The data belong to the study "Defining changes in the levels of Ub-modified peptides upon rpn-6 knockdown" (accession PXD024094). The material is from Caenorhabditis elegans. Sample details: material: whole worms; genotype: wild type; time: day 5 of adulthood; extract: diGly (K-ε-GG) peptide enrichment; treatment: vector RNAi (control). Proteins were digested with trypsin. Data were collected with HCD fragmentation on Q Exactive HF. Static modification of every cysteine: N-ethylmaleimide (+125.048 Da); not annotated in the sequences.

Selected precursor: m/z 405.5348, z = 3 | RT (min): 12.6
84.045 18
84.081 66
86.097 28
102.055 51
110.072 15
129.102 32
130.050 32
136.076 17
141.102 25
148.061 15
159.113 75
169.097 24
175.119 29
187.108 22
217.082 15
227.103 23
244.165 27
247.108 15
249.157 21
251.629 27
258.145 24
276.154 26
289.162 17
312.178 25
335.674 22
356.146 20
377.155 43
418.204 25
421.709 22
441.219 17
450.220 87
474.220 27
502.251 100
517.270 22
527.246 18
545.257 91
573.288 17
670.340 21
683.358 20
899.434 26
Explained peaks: y4 (502.25), b5 (545.26), immonium K-NH3 (84.08), immonium E (102.06), y1-H2O (129.10), b4 (474.22), y4 2+ (251.63), y2 (276.15), y2-H2O (258.15), y6 2+ (335.67), y6 (670.34), int(PEE) (356.15), immonium E-H2O (84.05), b5-H2O (527.25), y5 (573.29)
Possible sequences: {"KSEEAPAPEEK": 0.99}
Monoisotopic mass: 1213.5826 Da
Error: -0.1 ppm
Matched intensity: 45%
From protein: AT hook Transcription Factor family (attf-2, O17406)
Organism: Caenorhabditis elegans
Observed mass: 1213.583 Da